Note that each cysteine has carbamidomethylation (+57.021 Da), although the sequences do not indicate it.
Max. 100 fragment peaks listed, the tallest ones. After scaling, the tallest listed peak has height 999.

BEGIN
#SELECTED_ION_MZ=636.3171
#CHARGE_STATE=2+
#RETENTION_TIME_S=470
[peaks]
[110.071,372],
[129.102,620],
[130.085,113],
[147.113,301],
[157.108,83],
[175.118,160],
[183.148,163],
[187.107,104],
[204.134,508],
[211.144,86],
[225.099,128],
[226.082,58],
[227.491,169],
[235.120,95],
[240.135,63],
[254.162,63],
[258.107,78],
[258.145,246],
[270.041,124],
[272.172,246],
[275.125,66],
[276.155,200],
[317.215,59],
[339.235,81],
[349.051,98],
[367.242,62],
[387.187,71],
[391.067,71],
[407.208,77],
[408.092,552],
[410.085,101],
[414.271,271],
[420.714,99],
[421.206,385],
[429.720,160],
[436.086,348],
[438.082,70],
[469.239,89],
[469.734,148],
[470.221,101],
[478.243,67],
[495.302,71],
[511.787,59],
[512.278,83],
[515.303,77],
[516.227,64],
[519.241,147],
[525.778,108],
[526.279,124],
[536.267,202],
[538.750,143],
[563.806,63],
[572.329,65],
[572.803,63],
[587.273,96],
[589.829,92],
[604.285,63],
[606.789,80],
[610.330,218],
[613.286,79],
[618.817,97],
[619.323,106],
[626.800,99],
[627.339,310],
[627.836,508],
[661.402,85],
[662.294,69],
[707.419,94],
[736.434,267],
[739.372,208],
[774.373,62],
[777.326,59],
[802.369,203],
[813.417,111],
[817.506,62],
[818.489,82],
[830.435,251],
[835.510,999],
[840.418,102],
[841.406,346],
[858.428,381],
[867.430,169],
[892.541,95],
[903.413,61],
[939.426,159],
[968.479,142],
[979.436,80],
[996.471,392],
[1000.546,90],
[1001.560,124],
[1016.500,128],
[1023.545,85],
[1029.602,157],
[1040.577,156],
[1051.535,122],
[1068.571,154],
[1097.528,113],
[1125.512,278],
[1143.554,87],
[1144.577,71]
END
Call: RPLQDEQEEK
Probability correct: 0.99
Modified residues: none
Elemental formula: C52H86N16O21
Precursor error: +3.4 ppm
Explained intensity: 21%
From protein: Trichohyalin (TCHH, A0A3Q1LZM5)
Location: 679-688
Organism: Bos taurus
Observed mass: 1270.620 Da
Annotated peaks: 129.10 -> y1-H2O, 996.47 -> b8, 147.11 -> y1, 1125.51 -> b9, 258.15 -> y2-H2O, 610.33 -> b5, 739.37 -> b6, 276.16 -> y2, 867.43 -> b7, 968.48 -> a8, 130.09 -> y1-NH3, 979.44 -> b8-NH3, 387.19 -> y3-H2O, 495.30 -> b4, 662.29 -> y5, 516.23 -> y4-NH3, 254.16 -> b2, 367.24 -> b3, 777.33 -> y6

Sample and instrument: The biological source of the sample is Bos taurus. Proteolytic enzyme: trypsin. The mass spectrometer used was Q Exactive HF, with HCD as the fragmentation method.